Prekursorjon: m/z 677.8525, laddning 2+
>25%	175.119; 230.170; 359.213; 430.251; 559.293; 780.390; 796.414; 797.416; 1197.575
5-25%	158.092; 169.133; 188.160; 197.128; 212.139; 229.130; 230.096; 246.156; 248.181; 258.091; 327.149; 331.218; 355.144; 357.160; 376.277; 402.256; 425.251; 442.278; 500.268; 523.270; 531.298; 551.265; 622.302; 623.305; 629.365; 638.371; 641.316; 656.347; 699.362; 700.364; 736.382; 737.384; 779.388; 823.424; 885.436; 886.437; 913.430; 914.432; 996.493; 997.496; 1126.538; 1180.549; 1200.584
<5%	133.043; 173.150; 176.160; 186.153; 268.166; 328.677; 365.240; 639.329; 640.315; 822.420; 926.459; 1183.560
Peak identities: 175.12 (y1), 246.16 (y2), 442.28 (y4), 699.36 (y6), 796.41 (y7), 996.49 (y9), 359.21 (b1), 430.25 (b2), 559.29 (b3), 656.35 (b4), 913.43 (b6), 158.09 (y1-17), 229.13 (y2-17), 425.25 (y4-17), 779.39 (y7-17), 331.22 (a1), 402.26 (a2), 531.30 (a3), 885.44 (a6), 169.13 (int(PV-28)), 197.13 (int(PV)), 230.10 (int(PC(cam)-28)), 258.09 (int(PC(cam))), 268.17 (int(PVA)), 355.14 (int(PPC(cam))), 357.16 (int(C(cam)PV)), 551.27 (int(PPC(cam)PV)), 622.30 (int(PPC(cam)PVA)), 133.04 (immonium C(cam)), 230.17 (tag ion)
Best match: (tmt)-EAEPPC(cam)PVAR
Match confidence: 99%
Modified residues: a TMT 6/10/11-plex tag on the N-terminus and carbamidomethylation on C6 | Elemental formula: C55[13C]4H96N15[15N]O18S | Calculated monoisotopic mass: 1353.6914 Da | Mass error: -0.7 ppm | Intensity explained: 58% | Backbone bonds with an ion: 7 of 9 | Protein: Opioid growth factor receptor (Ogfr, Q9QXY4) | Residues: 411-420 | Protein's organism: Rattus norvegicus | Order not shown by the fragments: P5-C6, P7-V8

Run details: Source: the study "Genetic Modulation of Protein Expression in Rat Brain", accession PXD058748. The sample derives from Rattus norvegicus. Sample conditions: material: whole brain. The sample was digested using trypsin. Measured on Orbitrap Fusion (HCD).